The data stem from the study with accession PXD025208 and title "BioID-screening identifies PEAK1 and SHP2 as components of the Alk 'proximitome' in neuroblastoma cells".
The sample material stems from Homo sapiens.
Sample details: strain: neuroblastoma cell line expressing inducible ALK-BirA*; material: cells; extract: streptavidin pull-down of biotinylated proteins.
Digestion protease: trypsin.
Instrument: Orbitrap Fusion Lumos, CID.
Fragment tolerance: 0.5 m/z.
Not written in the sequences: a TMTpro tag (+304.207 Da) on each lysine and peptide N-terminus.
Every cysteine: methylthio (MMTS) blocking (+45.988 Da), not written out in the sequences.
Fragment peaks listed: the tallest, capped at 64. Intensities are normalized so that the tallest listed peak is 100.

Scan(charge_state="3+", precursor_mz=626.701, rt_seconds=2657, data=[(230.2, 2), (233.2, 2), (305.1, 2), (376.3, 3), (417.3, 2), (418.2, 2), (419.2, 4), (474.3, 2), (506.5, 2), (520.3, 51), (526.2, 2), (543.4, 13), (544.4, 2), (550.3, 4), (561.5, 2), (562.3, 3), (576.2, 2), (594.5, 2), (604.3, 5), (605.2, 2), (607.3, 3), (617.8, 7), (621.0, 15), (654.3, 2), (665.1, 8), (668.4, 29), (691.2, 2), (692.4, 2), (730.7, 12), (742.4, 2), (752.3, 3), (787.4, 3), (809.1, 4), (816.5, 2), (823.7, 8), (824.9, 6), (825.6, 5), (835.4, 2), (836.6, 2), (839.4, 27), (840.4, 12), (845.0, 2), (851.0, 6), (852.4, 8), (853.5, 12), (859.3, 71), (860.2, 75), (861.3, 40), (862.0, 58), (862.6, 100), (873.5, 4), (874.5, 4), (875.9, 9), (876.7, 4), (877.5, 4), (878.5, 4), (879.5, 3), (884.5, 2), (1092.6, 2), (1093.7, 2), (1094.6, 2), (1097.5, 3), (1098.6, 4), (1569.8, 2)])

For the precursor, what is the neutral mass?
1877.081 Da; that is (m/z − 1.00728) times 3.

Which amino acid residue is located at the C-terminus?
Arginine, symbol R.

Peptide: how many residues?
12 amino acid residues.

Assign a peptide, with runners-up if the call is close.
NMGKPAQPALSR
Confidence: near certain

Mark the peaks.
b1 at 419.2 | b4 2+ at 520.3 | y5-NH3 at 526.2 | y5 at 543.4 | y5 13C at 544.4 | b2 at 550.3 | b6 2+ at 604.3 | b3 at 607.3 | parent-H2O 3+ at 621.0 | y10 2+ at 665.1 | b7 2+ at 668.4 | y11 2+ at 730.7 | y7 at 742.4 | b9 2+ at 752.3 | b10 2+ at 809.1 | y8 at 839.4 | y8 13C at 840.4 | b11 2+ at 852.4

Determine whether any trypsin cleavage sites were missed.
The peptide contains none.

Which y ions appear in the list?
y5, y7, y8, y10 and y11.

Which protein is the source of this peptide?
RNA cytidine acetyltransferase (NAT10, Q9H0A0), residues 799 to 810.